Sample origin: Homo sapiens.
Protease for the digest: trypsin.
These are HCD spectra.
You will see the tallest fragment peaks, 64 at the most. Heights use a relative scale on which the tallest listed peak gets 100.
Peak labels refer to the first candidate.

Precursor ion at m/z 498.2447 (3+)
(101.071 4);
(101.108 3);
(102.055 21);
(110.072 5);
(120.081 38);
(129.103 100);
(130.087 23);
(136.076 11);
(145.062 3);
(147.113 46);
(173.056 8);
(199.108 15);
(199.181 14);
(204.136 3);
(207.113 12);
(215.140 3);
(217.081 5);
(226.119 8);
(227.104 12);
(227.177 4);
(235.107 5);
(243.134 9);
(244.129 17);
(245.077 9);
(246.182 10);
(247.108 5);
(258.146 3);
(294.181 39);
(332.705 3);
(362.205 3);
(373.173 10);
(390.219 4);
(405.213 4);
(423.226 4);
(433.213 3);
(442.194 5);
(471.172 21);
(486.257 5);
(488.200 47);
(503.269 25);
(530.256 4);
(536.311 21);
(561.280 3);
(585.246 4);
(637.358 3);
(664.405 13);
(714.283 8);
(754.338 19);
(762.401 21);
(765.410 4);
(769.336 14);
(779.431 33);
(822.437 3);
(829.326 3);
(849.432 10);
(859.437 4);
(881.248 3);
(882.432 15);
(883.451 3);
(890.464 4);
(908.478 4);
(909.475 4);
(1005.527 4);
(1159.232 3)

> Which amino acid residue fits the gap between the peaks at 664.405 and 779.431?
Measured gap 115.026 versus residue mass 115.027: a match to asparagine (N) with deamidation.

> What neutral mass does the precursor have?
It comes to 1491.712 Da, via (m/z − 1.00728) × 3.

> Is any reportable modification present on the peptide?
Yes, modified as follows: deamidation on N7.

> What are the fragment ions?
147.113: y1 +K, 294.181: y2 +F, 423.226: y3 +E, 536.311: y4 +I, 664.405: y5 +K, 332.705: y5++, 779.431: y6 +N[+0.9840], 390.219: y6++, 908.478: y7 +E, 1005.527: y8 +P, 503.269: y8++, 244.129: b2 +KD, 373.173: b3 +E, 488.200: b4 +D, 585.246: b5 +P, 829.326: b7 +EN[+0.9840], 129.103: y1-H2O, 130.087: y1-NH3, 405.213: y3-H2O, 762.401: y6-NH3, 890.464: y7-H2O, 226.119: b2-H2O, 227.104: b2-NH3, 471.172: b4-NH3, 101.108: a1, 215.140: internal IE-CO, 217.081: internal DE-CO, 243.134: internal IE, 245.077: internal DE, 486.257: internal EN[+0.9840]KI, 102.055: imm E, 120.081: imm F, 909.475: y7 isotope

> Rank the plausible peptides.
KDEDPEN[+0.9840]KIEFK [very strong]

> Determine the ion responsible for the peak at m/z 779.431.
You are looking at y6 at m/z 779.431, which corresponds to the last 6 residues (NKIEFK), charge 1+.

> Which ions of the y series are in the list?
y1, y2, y3, y4, y5, y6, y7 and y8.

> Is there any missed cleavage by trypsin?
The number of missed sites is 2: after K1 and K8.